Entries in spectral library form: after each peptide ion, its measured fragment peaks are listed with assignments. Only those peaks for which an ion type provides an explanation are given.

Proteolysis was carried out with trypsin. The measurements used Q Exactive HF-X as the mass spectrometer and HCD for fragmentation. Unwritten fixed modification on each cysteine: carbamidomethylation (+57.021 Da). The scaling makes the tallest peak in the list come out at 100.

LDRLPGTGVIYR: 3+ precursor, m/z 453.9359
136.078 9 Imm-Y
159.079 11 int(GT)
175.121 27 y1
226.140 8 y3(2+)
321.159 13 y2-NH3
338.187 49 y2
385.224 20 b3
396.728 13 b8-H2O(2+)
447.933 7 p-H2O(3+)
451.273 100 y3
498.311 29 b4
550.344 23 y4
566.344 9 y10(2+)
607.365 44 y5
614.852 22 y11-H2O(2+)
623.858 26 y11(2+)
652.386 20 b6
765.436 11 y7
792.448 13 b8-H2O
810.460 23 b8
Confidence in the match: high, 99%

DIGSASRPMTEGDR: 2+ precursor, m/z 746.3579
112.089 3 Imm-R-NH3
175.122 52 y1
201.126 15 a2
229.122 5 b2
286.144 3 b3
347.172 22 y3
577.264 3 y5
623.782 3 y12-NH3(2+)
632.301 6 y12(2+)
687.357 10 b7
688.843 100 y13(2+)
737.351 22 p-H2O(2+)
737.850 28 p-NH3(2+)
805.363 17 y7
1031.472 5 y9-NH3
1102.508 4 y10-NH3
1145.542 12 b11
1246.564 6 y12-NH3
1317.594 26 b13
Confidence in the match: high, 99%

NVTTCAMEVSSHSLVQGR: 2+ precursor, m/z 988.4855
175.121 9 y1
186.126 48 a2
214.122 50 b2
232.144 28 y2
297.159 11 b3-H2O
315.170 19 b3
360.204 44 y3
398.209 25 b4-H2O
459.273 29 y4
572.359 17 y5
630.266 10 b6-NH3
647.289 18 b6
659.392 38 y6
778.331 10 b7
780.876 18 y14(2+)
796.454 27 y7
831.402 25 y15(2+)
872.917 8 b16(2+)
873.426 10 b16(2+) 13C
881.926 86 y16(2+)
883.485 32 y8
907.373 13 b8
970.519 100 y9
979.478 30 p-H2O(2+)
979.973 39 p-NH3(2+)
1006.454 9 b9
1069.589 54 y10
1198.633 53 y11
1329.677 50 y12
1400.716 33 y13
1560.750 28 y14
1616.776 11 b15
1661.796 19 y15
1762.851 13 y16
Confidence in the match: high, 99%

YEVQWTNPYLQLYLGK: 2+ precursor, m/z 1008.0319
101.073 8 Imm-Q
129.104 11 y1-H2O
136.078 24 Imm-Y
147.115 8 y1
159.094 10 Imm-W
204.137 31 y2
228.137 27 int(VQ)
265.122 32 a2
287.154 7 int(QW-CO)
293.117 100 b2
315.148 9 int(QW)
317.223 25 y3
357.183 9 int(EVQ)
392.187 27 b3
480.289 24 y4
520.248 17 b4
593.376 17 y5
615.361 7 int(PYLQL)
678.337 6 a5
706.329 11 b5
721.437 14 y6
778.428 7 int(PYLQLY)
803.935 9 y13-NH3(2+)
834.521 10 y7
1094.639 60 y9
1208.684 25 y10
1309.734 35 y11
1495.817 22 y12
Confidence in the match: high, 99%